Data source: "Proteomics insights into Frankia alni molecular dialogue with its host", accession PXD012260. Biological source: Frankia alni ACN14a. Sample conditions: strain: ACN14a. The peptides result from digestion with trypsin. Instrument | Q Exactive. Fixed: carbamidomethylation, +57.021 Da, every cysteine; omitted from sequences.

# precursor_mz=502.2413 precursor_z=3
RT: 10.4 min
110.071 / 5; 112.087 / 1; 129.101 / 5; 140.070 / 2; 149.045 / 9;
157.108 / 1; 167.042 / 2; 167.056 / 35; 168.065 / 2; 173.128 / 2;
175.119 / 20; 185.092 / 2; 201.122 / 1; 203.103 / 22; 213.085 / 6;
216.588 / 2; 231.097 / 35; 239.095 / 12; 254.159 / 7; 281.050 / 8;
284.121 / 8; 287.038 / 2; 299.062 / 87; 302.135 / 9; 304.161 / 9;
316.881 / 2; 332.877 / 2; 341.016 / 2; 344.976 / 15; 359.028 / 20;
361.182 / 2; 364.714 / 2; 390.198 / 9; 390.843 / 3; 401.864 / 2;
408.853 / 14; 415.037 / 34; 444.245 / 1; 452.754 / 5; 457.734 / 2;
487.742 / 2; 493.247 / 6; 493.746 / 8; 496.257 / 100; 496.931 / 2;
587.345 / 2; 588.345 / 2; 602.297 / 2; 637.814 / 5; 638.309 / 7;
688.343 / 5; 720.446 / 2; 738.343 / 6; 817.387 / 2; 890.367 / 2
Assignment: TEAPDPRPAHEER 99%
Modified residues: none; Molecular formula: C62H97N21O23; Calculated monoisotopic mass: 1503.7066 Da; Share of listed intensity explained: 42%; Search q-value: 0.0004; From protein: Transcriptional regulator (TetR-family) (FRAAL6055, Q0RCZ5); Organism: Frankia alni; Measured neutral mass: 1503.702 Da; Residues whose order the peaks leave open: T1-E2, P4-D5, P6-E11
Interpreted peaks:
m/z 110.07: H immonium
m/z 112.09: R-NH3 immonium
m/z 157.11: y1-H2O+
m/z 175.12: y1+
m/z 203.10: a2+
m/z 213.09: b2-H2O+
m/z 231.10: b2+
m/z 254.16: int PR
m/z 284.12: b3-H2O+
m/z 302.14: b3+
m/z 304.16: y2+
m/z 401.86: y10+++
m/z 487.74: y8-NH3++
m/z 496.26: y8++
m/z 602.30: y10++
m/z 637.81: y11++